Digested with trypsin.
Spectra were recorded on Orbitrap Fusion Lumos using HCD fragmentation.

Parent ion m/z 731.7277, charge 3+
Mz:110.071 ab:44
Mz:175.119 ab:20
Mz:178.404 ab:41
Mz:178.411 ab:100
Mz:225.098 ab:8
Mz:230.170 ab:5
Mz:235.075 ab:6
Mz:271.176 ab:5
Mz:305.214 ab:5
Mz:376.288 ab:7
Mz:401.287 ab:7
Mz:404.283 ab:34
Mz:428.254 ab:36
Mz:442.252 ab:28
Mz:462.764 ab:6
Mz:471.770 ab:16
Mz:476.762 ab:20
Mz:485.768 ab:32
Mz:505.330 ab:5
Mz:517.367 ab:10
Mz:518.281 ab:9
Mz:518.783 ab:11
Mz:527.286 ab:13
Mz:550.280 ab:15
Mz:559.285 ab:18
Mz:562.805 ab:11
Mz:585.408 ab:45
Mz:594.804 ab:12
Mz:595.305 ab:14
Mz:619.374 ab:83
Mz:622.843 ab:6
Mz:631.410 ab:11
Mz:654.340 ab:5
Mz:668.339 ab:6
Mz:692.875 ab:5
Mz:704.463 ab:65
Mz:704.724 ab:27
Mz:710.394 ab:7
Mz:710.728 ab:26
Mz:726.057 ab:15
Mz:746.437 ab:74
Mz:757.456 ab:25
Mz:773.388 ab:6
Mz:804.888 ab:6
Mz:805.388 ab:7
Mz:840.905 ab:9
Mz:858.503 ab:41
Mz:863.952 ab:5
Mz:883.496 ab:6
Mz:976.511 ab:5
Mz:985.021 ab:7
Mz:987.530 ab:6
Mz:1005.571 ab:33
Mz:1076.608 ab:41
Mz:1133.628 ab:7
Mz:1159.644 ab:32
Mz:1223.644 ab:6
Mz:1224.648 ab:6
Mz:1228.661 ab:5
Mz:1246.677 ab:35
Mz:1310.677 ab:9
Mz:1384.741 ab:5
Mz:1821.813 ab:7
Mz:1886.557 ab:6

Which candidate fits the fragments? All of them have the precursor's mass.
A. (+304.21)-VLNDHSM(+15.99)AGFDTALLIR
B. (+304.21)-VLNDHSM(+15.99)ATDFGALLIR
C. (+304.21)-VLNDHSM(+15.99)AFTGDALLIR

Candidate C. b and y ions matched in the spectrum: 17 for A, 17 for B and 20 for C.

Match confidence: confident
Fragment annotation:
110.071  imm. H
175.119  y1
225.098  internal HS
235.075  internal SM(+15.99)
271.176  y2-NH3
305.214  tag ion
376.288  a1
401.287  y3
404.283  b1
442.252  b5(2+)
476.762  b6-H2O(2+)
485.768  b6(2+)
517.367  b2
550.280  b7-H2O(2+)
559.285  b7(2+)
585.408  y5
594.804  b8(2+)
595.305  b8(2+)+i
631.410  b3
668.339  b9(2+)
710.394  prec-CH4SO(3+)
726.057  prec-NH3(3+)
746.437  b4
757.456  y7
804.888  b12(2+)
805.388  b12(2+)+i
858.503  y8
883.496  b5
1005.571  y9
1076.608  y10
1159.644  y11-CH4SO
1223.644  y11
1224.648  y11+i
1246.677  y12-CH4SO
1310.677  y12